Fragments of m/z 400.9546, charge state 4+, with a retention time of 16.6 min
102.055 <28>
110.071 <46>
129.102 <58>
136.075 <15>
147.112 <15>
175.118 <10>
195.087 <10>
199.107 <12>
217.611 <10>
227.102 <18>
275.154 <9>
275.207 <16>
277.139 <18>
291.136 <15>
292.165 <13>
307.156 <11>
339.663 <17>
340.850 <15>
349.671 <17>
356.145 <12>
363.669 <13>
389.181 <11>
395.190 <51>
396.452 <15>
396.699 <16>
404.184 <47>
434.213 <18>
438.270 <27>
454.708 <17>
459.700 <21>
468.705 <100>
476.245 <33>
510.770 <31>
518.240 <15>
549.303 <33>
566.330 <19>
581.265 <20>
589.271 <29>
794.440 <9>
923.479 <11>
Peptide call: HGKEEPEEVQYKK
Assignment confidence: 0.99
Mods: none
Chemical formula: C70H109N19O24
Monoisotopic mass: 1599.7893 Da
Precursor mass error: +0.0 ppm
Share of listed intensity explained: 77%
Bond coverage: 9 of 12
Protein: Focadhesin (FOCAD, Q5VW36)
Species: Homo sapiens
Precursor neutral mass: 1599.789 Da
Ions assigned: imm E = 102.055 | imm H = 110.071 | y1-H2O = 129.102 | imm Y = 136.075 | y1 = 147.112 | b2 = 195.087 | internal EP-CO = 199.107 | b4-H2O++ = 217.611 | internal EP = 227.102 | y4-NH3++ = 275.154 | y2 = 275.207 | b5++ = 291.136 | internal YK = 292.165 | b6++ = 339.663 | y8+++ = 340.850 | internal EEP = 356.145 | prec-H2O++++ = 396.452 | prec-NH3++++ = 396.699 | b7++ = 404.184 | b4-H2O = 434.213 | y3 = 438.270 | b8-H2O++ = 459.700 | b8++ = 468.705 | y8++ = 510.770 | b9++ = 518.240 | y4-NH3 = 549.303 | y4 = 566.330 | b5 = 581.265 | y6 = 794.440 | y7 = 923.479

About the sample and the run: The sample derives from Homo sapiens. The digest was prepared with trypsin. Fragmentation was carried out by HCD.